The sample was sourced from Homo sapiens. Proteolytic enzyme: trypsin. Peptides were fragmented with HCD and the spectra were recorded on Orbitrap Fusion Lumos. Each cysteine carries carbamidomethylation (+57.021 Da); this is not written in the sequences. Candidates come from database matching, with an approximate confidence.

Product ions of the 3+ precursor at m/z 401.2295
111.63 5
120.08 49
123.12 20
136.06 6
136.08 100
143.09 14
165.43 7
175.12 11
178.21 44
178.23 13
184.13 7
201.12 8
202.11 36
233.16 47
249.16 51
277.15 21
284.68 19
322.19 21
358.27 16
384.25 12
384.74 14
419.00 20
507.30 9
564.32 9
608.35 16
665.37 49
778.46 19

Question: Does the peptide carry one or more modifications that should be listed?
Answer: Yes, it carries a diglycine remnant of ubiquitin on K6.

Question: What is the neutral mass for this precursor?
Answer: 1200.667 Da, obtained as 3 × (m/z − 1.00728).

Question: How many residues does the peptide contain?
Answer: The peptide has 8 residues.

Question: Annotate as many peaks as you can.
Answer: 175.12 y1 | 322.19 y2 | 564.32 y3 | 665.37 y4 | 778.46 y5 | 277.15 b2 | 249.16 a2 | 120.08 imm. F | 136.08 imm. Y

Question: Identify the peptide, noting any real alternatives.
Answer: YIFLTK[GG]FR, probability 0.99

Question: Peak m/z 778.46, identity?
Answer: Assignment for m/z 778.46: y5, i.e. the last 5 residues (LTKFR), charge 1+.

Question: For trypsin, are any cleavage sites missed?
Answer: None.

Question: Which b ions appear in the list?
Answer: b2.